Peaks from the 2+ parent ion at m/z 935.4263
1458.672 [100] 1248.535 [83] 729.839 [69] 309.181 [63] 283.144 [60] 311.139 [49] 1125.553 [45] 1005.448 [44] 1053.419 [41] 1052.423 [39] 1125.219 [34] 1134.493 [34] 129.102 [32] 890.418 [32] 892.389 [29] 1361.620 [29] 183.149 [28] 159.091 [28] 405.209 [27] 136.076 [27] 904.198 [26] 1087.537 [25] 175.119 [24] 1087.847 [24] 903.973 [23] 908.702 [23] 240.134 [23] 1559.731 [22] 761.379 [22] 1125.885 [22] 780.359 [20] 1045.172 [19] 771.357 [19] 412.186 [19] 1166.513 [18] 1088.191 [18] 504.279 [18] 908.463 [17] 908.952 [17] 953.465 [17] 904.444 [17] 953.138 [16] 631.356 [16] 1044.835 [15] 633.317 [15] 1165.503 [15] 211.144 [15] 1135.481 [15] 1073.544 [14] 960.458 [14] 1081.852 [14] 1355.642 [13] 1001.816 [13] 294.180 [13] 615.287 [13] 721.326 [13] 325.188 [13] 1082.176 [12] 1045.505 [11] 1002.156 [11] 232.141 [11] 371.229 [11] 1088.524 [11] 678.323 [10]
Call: YFTPLNEDEQEVTER
Match probability: 99%
Mods: none; Explained intensity: 48%; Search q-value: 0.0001; Protein match: Glycogen debranching enzyme (TGGT1_226910, S7UWU6); Neutral mass: 1868.838 Da; Order not shown by the fragments: Y1-F2, T13-E14
Annotation: y12 1458.672, y10 1248.535, y12++ 729.839, a2 283.144, b2 311.139, y8 1005.448, y9 1134.493, y7 890.418, y11 1361.620, int PL-CO 183.149, y3 405.209, imm. Y 136.076, y1 175.119, y13 1559.731, y6 761.379, y13++ 780.359, y13-H2O++ 771.357, b3 412.186, y4 504.279, y5 633.317, int PL 211.144, y12-NH3++ 721.326, int PLN 325.188

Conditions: Organism of origin: Toxoplasma gondii GT1. Tachyzoite lysates immunoprecipitated with anti-HA (Protein A beads); inputs urea/trypsin digested, IPs digested with iST kit (Trypsin/LysC); nanoLC C18 90 min gradient on Q Exactive HF, DDA top20 HCD. Experimental condition: material: tachyzoites. Proteins were proteolysed with trypsin.